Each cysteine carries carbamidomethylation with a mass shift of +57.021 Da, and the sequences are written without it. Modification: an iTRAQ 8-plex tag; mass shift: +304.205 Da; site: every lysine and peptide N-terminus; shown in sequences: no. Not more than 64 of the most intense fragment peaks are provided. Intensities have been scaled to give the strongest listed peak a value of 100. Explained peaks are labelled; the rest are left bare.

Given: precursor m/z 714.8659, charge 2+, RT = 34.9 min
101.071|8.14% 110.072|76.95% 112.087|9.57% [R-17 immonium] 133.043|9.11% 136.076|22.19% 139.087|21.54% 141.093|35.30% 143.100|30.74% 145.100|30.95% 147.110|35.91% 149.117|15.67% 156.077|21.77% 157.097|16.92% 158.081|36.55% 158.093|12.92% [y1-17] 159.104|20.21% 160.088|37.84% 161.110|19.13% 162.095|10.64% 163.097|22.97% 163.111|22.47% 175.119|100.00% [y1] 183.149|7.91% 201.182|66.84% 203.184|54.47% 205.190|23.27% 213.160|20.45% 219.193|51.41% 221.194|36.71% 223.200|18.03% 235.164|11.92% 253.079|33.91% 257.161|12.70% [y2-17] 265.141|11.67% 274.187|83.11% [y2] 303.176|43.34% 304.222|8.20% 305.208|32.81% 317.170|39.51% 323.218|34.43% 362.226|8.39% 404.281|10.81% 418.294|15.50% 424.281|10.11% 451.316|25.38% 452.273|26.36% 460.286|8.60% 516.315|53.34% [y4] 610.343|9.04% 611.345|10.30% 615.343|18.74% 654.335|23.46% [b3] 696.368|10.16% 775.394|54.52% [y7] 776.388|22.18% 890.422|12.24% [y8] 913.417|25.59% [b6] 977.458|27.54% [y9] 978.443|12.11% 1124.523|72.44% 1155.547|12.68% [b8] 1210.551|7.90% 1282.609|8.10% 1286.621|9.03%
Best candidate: FSDGSDLEVR [99%]
Modifications: only the fixed ones; Elemental formula: C54[13C]7H97N16[15N]O22; Error: -1.9 ppm; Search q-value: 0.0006; Protein: Fibronectin type-III domain-containing protein (C7M84_009145, A0A3R7PHX2); Protein positions: 1185-1194; Protein's organism: Penaeus vannamei; Neutral mass: 1427.717 Da; Order not shown by the fragments: G4-D6, L7-E8

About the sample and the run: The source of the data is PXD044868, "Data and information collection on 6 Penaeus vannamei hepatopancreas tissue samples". The sample was taken from Penaeus vannamei. Sample conditions: material: hepatopancreas; treatment: white spot syndrome virus infection; time: 12 h post infection. Proteins were subjected to digestion with trypsin. Mass spectrometer used: Q Exactive HF.